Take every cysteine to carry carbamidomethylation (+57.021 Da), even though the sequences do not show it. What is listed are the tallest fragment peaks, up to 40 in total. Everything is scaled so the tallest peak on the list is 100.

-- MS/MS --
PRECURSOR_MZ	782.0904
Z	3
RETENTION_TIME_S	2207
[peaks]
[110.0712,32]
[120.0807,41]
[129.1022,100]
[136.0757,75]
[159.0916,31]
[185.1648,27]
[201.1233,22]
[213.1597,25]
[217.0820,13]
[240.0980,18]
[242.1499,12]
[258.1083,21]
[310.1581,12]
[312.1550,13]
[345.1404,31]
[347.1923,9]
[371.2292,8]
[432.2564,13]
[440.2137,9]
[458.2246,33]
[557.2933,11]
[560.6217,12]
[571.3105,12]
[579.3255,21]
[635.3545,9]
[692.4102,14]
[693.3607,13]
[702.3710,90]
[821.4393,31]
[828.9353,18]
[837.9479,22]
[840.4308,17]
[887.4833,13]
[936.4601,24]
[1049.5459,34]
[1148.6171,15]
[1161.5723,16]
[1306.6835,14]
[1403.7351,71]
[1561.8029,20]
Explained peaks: 635.3545 (y5); 821.4393 (y6 +W); 936.4601 (y7 +D); 1049.5459 (y8 +L); 1148.6171 (y9 +V); 1306.6835 (y11 +GT); 1403.7351 (y12 +P); 702.3710 (y12++); 1561.8029 (y14 +GT); 837.9479 (y15++ +I); 887.4833 (y16++ +V); 201.1233 (b2 +IS); 458.2246 (b4 +EQ); 571.3105 (b5 +I); 129.1022 (y1-H2O); 693.3607 (y12-H2O++); 828.9353 (y15-H2O++); 312.1550 (b3-H2O); 440.2137 (b4-H2O); 185.1648 (int(IV-CO)); 213.1597 (int(IV)); 217.0820 (int(SE)); 240.0980 (int(EQ-H2O)); 242.1499 (int(QI)); 258.1083 (int(EQ)); 345.1404 (int(SEQ)); 371.2292 (int(VIGT)); 159.0916 (imm W)
Proposed peptide: ISEQIVIGTPGTVLDWCSKLK
How sure: 99%
Modifications: only the fixed ones
Calculated mass: 2343.2508 Da
Precursor error: -0.6 ppm
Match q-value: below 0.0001
Observed mass: 2343.249 Da
Order taken from the database: I1-S2, E3-Q4, G8-T9, G11-T12, C17-K21

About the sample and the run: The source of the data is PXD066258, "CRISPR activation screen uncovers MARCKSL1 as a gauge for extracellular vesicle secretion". The biological material was derived from Homo sapiens. Protease: trypsin. Dissociation method: HCD.